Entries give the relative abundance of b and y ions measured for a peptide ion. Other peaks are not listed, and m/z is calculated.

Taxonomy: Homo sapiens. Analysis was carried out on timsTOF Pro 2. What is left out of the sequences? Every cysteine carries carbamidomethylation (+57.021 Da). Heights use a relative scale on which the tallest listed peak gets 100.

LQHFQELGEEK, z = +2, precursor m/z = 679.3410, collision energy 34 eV
242.150 100 b_2
379.209 21 b_3
405.198 48 y_3
462.219 92 y_4
526.277 42 b_4
575.304 71 y_5
654.336 44 b_5
704.346 46 y_6
783.378 50 b_6
832.405 42 y_7
896.462 94 b_7
979.473 63 y_8
1082.526 25 b_9
1116.532 44 y_9

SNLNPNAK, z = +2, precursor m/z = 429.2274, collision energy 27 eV
202.082 7 b_2
218.150 14 y_2
315.166 13 b_3
332.193 18 y_3
429.209 12 b_4
429.246 100 y_4
526.262 16 b_5
543.289 31 y_5
656.373 27 y_6
711.342 3 b_7
770.416 3 y_7

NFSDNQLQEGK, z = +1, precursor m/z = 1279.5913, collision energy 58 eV
333.177 45 y_3
461.235 63 y_4
464.178 48 b_4
574.320 48 y_5
578.221 52 b_5
702.378 26 y_6
706.279 100 b_6
816.421 67 y_7
819.363 37 b_7
931.448 48 y_8
947.422 28 b_8
1018.480 37 y_9
1076.464 27 b_9
1133.486 14 b_10

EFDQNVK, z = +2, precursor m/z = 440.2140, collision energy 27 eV
246.181 11 y_2
360.224 80 y_3
488.283 55 y_4
520.204 20 b_4
603.310 100 y_5
750.378 10 y_6

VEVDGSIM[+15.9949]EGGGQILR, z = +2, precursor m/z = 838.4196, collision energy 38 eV
229.118 71 b_2
288.203 74 y_2
328.187 52 b_3
401.287 52 y_3
443.214 100 b_4
500.235 49 b_5
529.346 31 y_4
586.367 58 y_5
587.267 64 b_6
643.389 30 y_6
700.351 30 b_7
700.410 92 y_7
829.453 49 y_8
847.387 13 b_8
976.488 69 y_9
1090.472 30 b_11

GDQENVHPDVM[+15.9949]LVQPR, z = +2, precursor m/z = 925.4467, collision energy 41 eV
400.230 61 y_3
430.157 98 b_4
544.200 53 b_5
612.383 47 y_5
643.268 22 b_6
780.327 100 b_7
858.487 22 y_7
973.514 86 y_8
1070.566 49 y_9
1207.625 22 y_10

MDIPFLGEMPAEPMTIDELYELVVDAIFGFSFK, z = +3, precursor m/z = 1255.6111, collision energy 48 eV
247.075 29 b_2
294.181 26 y_2
360.159 12 b_3
381.213 100 y_3
457.212 24 b_4
528.282 58 y_4
585.303 30 y_5
604.280 63 b_5
717.364 30 b_6
732.372 69 y_6
774.385 22 b_7
845.456 44 y_7
903.428 61 b_8
916.493 56 y_8
1031.520 47 y_9
1034.469 12 b_9
1130.588 11 y_10
1202.558 29 b_11
1229.656 12 y_11
1331.601 60 b_12
1342.741 12 y_12
1471.783 15 y_13

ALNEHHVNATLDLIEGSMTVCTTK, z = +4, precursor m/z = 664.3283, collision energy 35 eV
248.160 14 y_2
349.208 19 y_3
401.204 13 b_7++
428.214 14 b_4
458.225 30 b_8++
493.744 10 b_9++
509.239 32 y_4
544.268 61 b_10++
565.273 17 b_5
600.810 12 b_11++
608.307 27 y_5
613.791 20 y_11++
658.323 100 b_12++
702.332 22 b_6
709.355 27 y_6
714.865 39 b_13++
784.389 22 y_14++
801.400 4 b_7
840.395 21 y_7
864.439 5 b_16++
915.443 5 b_8
927.427 5 y_8
927.453 12 y_17++
984.449 19 y_9
986.480 8 b_9
1113.491 9 y_10

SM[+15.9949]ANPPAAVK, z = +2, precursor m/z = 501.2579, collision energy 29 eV
235.075 23 b_2
246.181 22 y_2
306.112 56 b_3
388.255 30 y_4
420.155 20 b_4
485.308 69 y_5
582.361 100 y_6
685.297 30 b_7
696.404 39 y_7
767.441 40 y_8

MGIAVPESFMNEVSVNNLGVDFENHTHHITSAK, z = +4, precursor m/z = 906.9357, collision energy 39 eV
302.153 85 b_3
373.190 80 b_4
472.259 100 b_5
573.294 61 y_10++
637.815 26 y_11++
656.373 74 y_6
711.350 27 y_12++
768.863 54 y_13++
793.432 27 y_7
818.397 40 y_14++
846.908 76 y_15++
894.479 45 y_8
903.450 12 y_16++
932.455 30 b_9
960.472 50 y_17++
1017.493 71 y_18++
1063.495 25 b_10
1067.027 42 y_19++
1110.543 31 y_20++
1160.078 13 y_21++
1224.599 32 y_22++
1281.620 12 y_23++
1306.581 27 b_12
1464.191 35 y_26++

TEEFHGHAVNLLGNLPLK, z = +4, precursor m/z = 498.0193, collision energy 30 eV
231.098 36 b_2
260.197 19 y_2
357.250 71 y_3
360.140 11 b_3
419.678 48 b_7++
455.196 21 b_8++
470.334 13 y_4
504.730 41 b_9++
507.209 20 b_4
561.752 31 b_10++
584.377 17 y_5
618.294 13 b_11++
641.398 100 y_6
644.267 20 b_5
644.890 10 y_12++
674.836 12 b_12++
701.289 8 b_6
754.482 18 y_7
760.368 4 b_14++
816.910 16 b_15++
838.348 13 b_7
909.385 27 b_8
981.609 4 y_9
1008.453 19 b_9
1080.678 4 y_10
1122.496 16 b_10

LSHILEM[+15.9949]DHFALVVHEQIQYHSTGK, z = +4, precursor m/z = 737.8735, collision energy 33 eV
305.182 56 y_3
338.182 100 b_3
529.273 56 y_5
620.295 59 b_10++
692.336 44 y_6
763.392 76 y_13++
820.395 15 y_7
855.452 71 y_15++
928.986 73 y_16++
1190.580 36 y_10

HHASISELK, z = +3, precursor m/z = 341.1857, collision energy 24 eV
260.197 71 y_2
275.125 73 b_2
317.159 9 b_6++
346.162 18 b_3
389.239 11 y_3
433.194 100 b_4
476.271 73 y_4
546.278 26 b_5
589.356 25 y_5
633.310 58 b_6
676.388 38 y_6